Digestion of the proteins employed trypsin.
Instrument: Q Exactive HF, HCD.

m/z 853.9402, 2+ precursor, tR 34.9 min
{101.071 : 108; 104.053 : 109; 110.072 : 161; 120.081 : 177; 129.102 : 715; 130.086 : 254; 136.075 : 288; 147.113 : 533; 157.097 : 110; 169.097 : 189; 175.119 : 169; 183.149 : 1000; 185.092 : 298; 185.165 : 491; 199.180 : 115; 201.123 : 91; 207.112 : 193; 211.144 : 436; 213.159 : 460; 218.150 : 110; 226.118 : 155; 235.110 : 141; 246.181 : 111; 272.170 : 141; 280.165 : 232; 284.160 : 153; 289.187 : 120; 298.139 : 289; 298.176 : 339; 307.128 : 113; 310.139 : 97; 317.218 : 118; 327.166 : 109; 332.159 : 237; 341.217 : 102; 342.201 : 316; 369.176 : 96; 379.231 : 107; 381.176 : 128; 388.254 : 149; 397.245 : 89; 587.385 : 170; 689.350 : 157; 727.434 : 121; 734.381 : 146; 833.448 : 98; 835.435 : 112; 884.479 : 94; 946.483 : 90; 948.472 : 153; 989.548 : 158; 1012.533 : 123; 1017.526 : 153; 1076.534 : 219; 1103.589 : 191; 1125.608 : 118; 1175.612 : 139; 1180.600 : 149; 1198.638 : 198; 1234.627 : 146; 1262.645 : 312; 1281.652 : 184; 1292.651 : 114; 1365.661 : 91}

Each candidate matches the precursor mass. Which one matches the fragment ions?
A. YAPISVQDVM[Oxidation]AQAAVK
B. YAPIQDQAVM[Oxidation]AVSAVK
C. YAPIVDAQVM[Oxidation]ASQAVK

Selected: A, YAPISVQDVM[Oxidation]AQAAVK. Tally of matched b and y ions: 12 for A, 6 for B and 6 for C.

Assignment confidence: 99%
Annotation:
mz,ion
101.071,Q immonium
104.053,M immonium
129.102,y1-H2O
130.086,y1-NH3
136.075,Y immonium
147.113,y1
207.112,a2
235.110,b2
246.181,y2
280.165,int(PIS-H2O)
298.176,int(PIS)
317.218,y3
332.159,b3
388.254,y4
397.245,int(PISV)
734.381,y7
833.448,y8
884.479,y9-CH4SO
948.472,y9
1012.533,y10-CH4SO
1076.534,y10
1175.612,y11
1198.638,y12-CH4SO
1262.645,y12